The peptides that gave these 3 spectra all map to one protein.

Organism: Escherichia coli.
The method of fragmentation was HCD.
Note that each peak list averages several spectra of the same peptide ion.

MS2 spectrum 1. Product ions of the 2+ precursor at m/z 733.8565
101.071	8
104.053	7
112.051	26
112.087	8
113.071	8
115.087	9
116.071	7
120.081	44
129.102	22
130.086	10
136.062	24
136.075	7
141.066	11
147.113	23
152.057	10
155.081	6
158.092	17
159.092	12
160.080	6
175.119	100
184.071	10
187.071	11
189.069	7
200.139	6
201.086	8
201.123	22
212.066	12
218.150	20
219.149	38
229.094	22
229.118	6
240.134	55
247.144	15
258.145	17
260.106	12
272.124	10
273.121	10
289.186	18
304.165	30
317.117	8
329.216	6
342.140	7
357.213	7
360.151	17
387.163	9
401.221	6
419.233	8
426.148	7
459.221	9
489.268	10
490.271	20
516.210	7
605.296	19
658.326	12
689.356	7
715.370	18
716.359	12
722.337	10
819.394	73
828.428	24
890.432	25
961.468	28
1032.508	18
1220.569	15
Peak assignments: 104.053 -> Imm-M; 112.087 -> Imm-R-NH3; 120.081 -> Imm-F; 158.092 -> y1-NH3; 175.119 -> y1; 219.149 -> a2; 240.134 -> AAP internal; 247.144 -> b2; 260.106 -> GMA internal; 304.165 -> b3; 722.337 -> y8; 819.394 -> y9; 890.432 -> y10; 961.468 -> y11; 1032.508 -> y12; 1220.569 -> y14
Top candidate: FVGMAAAPSGASTGSR - almost certain, 99%

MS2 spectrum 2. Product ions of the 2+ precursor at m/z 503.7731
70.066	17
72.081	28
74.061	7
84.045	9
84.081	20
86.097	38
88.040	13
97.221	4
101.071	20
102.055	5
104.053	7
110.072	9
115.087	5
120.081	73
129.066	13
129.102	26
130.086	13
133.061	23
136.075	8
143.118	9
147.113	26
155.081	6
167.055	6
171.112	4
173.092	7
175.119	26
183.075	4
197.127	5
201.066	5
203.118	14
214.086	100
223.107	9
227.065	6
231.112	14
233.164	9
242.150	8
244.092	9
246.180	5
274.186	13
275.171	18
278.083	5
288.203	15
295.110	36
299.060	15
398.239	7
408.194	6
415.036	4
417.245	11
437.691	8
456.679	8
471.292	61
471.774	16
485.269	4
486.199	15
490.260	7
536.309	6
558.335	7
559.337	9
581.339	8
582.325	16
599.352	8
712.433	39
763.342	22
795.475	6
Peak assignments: 70.066 -> Imm-P; 72.081 -> Imm-V; 84.045 -> Imm-Q-NH3; 84.081 -> Imm-K-NH3; 86.097 -> Imm-L/I; 101.071 -> Imm-Q; 104.053 -> Imm-M; 120.081 -> Imm-F; 129.102 -> y1-H2O; 130.086 -> y1-NH3; 147.113 -> y1; 231.112 -> b2-CH4SO; 275.171 -> y3; 295.110 -> b2; 408.194 -> b3; 471.292 -> y5; 471.774 -> precursor-CH4SO++; 582.325 -> y6-NH3; 599.352 -> y6; 712.433 -> y7; 795.475 -> y8-CH4SO
Top candidate: FM(ox)IQPVGAK - almost certain, 99%

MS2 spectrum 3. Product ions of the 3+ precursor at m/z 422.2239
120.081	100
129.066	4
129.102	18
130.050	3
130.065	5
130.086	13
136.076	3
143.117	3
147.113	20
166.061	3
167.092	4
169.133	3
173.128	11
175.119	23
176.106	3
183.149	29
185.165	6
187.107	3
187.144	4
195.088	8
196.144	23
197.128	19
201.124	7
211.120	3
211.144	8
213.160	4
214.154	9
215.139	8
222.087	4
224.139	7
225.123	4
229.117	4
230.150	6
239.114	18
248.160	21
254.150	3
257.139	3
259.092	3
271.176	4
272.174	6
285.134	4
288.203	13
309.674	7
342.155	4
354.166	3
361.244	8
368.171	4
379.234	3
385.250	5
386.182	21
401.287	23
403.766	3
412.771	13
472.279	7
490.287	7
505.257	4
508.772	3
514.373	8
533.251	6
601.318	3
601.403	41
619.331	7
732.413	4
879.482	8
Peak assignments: 120.081 -> Imm-F; 129.102 -> y1-H2O; 130.086 -> y1-NH3; 147.113 -> y1; 230.150 -> y2-H2O; 248.160 -> y2; 361.244 -> y3; 368.171 -> b3-H2O; 386.182 -> b3; 472.279 -> y4-H2O; 490.287 -> y4; 505.257 -> a4; 508.772 -> y8++; 533.251 -> b4; 601.318 -> y5-H2O; 619.331 -> y5; 732.413 -> y6; 879.482 -> y7
Top candidate: FTHFLEELTK - almost certain, 99%

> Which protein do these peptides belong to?
Enolase (eno, P0A6P9).

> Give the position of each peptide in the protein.
FVGMAAAPSGASTGSR (31-46), FMIQPVGAK (169-177), FTHFLEELTK (273-282).

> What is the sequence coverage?
In residues: 35 of 432, or 8%.